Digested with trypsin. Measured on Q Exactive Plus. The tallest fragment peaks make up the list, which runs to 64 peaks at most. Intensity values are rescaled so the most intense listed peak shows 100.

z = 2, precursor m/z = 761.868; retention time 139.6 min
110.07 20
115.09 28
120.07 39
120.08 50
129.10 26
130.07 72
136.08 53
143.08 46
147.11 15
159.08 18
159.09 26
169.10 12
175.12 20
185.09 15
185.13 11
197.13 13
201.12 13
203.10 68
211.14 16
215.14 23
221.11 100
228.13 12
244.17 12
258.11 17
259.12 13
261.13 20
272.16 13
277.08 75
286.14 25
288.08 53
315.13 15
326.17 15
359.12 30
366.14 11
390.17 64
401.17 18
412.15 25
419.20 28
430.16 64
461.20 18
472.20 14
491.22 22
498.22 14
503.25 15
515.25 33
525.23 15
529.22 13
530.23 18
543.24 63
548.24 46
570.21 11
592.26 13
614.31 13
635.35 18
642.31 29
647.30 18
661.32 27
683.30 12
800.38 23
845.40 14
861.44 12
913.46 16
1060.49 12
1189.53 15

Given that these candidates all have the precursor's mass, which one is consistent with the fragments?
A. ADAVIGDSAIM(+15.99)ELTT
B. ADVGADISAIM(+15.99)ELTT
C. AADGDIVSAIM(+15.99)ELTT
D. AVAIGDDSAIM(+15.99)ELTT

Candidate C. Ion types: b and y; matched: 8 for A, 9 for B, 12 for C and 7 for D.

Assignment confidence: firm
Labelled peaks: 115.09 = a2, 120.07 = y1, 143.08 = b2, 203.10 = y2-H2O, 221.11 = y2, 258.11 = b3, 272.16 = SAI internal, 286.14 = GDI internal, 288.08 = DGD internal, 315.13 = b4, 359.12 = ADGD internal, 390.17 = IM(+15.99)E internal, 401.17 = DGDI internal, 412.15 = b5-H2O, 419.20 = SAIM(+15.99) internal, 430.16 = b5, 461.20 = AIM(+15.99)E internal, 491.22 = M(+15.99)ELT internal, 503.25 = IM(+15.99)EL internal, 515.25 = a6, 525.23 = b6-H2O, 543.24 = b6, 592.26 = y5-H2O, 642.31 = b7, 800.38 = b9, 913.46 = b10, 1060.49 = b11, 1189.53 = b12